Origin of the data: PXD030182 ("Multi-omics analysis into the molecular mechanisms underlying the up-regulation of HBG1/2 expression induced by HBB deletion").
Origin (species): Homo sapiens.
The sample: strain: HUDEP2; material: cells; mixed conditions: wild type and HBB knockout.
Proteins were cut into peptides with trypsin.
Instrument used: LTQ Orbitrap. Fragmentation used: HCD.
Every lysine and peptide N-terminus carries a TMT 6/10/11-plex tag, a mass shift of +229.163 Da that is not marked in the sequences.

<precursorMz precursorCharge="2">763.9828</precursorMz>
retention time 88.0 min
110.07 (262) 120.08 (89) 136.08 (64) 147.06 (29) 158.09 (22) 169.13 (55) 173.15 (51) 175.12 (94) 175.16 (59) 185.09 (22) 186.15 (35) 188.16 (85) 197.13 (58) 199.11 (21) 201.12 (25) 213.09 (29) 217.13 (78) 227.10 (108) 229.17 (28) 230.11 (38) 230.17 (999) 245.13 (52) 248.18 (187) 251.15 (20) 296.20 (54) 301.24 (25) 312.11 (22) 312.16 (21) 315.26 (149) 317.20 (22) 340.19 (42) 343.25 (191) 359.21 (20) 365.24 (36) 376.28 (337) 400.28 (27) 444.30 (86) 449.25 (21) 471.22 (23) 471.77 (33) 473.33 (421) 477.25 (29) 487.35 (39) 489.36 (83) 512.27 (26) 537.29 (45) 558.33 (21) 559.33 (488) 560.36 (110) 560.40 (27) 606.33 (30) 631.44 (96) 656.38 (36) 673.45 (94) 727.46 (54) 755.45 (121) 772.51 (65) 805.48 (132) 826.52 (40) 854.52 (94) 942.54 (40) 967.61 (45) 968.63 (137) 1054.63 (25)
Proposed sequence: ITDPVVLSPK
Certainty: very high, 99%
Other candidates: none
PTMs: only the fixed ones
Calculated monoisotopic mass: 1525.9485 Da
Mass error: +1.7 ppm
Share of listed intensity explained: 63%
Cleavages seen: 9 of 9
Peptide ends: one end was not made by the enzyme
Order taken from the database: none
Interpreted peaks: 230.17 [cleaved tag], 559.33 [b3+], 473.33 [y2+], 376.28 [y1+], 343.25 [b1+], 315.26 [a1+], 968.63 [y7+], 755.45 [b5+], 560.36 [y3+], 673.45 [y4+], 854.52 [b6+], 444.30 [b2+], 772.51 [y5+], 197.13 [internal PV], 169.13 [internal PV-CO], 296.20 [internal PVV], 727.46 [a5+], 967.61 [b7+], 826.52 [a6+], 656.38 [b4+], 213.09 [internal DP], 201.12 [internal LS], 1054.63 [b8+], 185.09 [internal SP], 312.16 [internal DPV]